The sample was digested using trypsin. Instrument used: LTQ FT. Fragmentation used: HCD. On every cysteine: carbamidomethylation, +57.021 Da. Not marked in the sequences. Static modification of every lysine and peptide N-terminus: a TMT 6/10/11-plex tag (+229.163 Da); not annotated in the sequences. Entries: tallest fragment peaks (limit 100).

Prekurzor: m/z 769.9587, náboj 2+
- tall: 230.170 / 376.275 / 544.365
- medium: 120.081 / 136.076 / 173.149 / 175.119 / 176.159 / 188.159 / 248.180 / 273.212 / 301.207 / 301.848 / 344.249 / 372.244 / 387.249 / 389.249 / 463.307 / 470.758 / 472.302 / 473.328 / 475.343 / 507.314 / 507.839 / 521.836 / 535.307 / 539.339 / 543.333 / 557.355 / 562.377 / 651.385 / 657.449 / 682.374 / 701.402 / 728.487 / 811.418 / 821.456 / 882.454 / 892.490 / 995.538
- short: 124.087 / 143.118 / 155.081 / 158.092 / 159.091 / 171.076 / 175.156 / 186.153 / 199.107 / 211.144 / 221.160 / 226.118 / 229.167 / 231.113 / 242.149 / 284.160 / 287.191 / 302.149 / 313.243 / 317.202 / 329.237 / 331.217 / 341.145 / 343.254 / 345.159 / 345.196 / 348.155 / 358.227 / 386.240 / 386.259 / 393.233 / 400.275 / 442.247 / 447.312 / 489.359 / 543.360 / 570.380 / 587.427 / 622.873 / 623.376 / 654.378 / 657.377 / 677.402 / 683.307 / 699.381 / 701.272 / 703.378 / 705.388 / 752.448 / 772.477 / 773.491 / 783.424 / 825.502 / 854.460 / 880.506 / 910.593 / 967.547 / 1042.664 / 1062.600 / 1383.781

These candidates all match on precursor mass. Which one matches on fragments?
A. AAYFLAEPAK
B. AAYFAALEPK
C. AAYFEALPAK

(C)

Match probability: 90%
Peak identities:
mz,ion
120.081,immonium F
136.076,immonium Y
230.170,cleaved tag
273.212,a1
301.207,b1
344.249,a2
348.155,int(FEA)
372.244,b2
376.275,y1
447.312,y2
507.314,a3
535.307,b3
544.365,y3
654.378,a4
657.449,y4
682.374,b4
728.487,y5
783.424,a5
811.418,b5
854.460,a6
882.454,b6
967.547,a7
995.538,b7